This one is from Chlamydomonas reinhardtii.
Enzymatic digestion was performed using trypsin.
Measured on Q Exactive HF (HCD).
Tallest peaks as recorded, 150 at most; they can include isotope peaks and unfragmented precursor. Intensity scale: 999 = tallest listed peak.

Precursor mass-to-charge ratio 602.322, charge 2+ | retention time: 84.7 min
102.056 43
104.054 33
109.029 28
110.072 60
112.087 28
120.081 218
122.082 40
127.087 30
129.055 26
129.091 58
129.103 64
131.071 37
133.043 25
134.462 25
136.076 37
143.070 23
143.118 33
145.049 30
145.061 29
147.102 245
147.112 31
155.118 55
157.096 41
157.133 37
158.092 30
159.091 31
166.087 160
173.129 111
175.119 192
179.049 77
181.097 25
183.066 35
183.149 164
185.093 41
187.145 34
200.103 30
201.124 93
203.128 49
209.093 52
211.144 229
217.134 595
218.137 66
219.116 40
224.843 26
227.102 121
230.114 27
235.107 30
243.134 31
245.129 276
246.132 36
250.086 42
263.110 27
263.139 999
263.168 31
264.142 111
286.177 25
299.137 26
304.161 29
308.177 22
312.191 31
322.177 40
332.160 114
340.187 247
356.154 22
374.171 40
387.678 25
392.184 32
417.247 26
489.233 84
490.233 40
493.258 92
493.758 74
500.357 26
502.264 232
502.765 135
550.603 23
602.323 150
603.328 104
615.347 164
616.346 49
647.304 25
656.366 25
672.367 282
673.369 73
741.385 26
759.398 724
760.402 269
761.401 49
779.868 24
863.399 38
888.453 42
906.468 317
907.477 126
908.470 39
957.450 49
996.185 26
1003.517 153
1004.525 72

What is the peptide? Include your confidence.
* LSPFSGPTLER: 0.99

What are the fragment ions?
102.056 [immonium E], 112.087 [immonium R-NH3], 120.081 [immonium F], 158.092 [y1-NH3], 173.129 [a2], 175.119 [y1], 201.124 [b2], 304.161 [y2], 308.177 [y5²⁺], 312.191 [int(PTL)], 332.160 [int(SPF)], 417.247 [y3], 493.258 [y9-H2O²⁺], 493.758 [y9-H2O²⁺ isotope], 502.264 [y9²⁺], 502.765 [y9²⁺ isotope], 602.323 [prec²⁺], 615.347 [y5], 616.346 [y5 isotope], 672.367 [y6], 673.369 [y6 isotope], 741.385 [y7-H2O], 759.398 [y7], 760.402 [y7 isotope], 761.401 [y7 2nd isotope], 888.453 [y8-H2O], 906.468 [y8], 907.477 [y8 isotope], 1003.517 [y9], 1004.525 [y9 isotope]

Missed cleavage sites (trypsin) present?
None.

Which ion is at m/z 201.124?
At m/z 201.124 the ion is b2, which denotes the first 2 residues (LS), charge 1+.

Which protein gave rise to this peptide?
Flagellar associated protein (CHLRE_09g397993v5, A0A2K3DES5), residues 207 to 217.

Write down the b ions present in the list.
b2.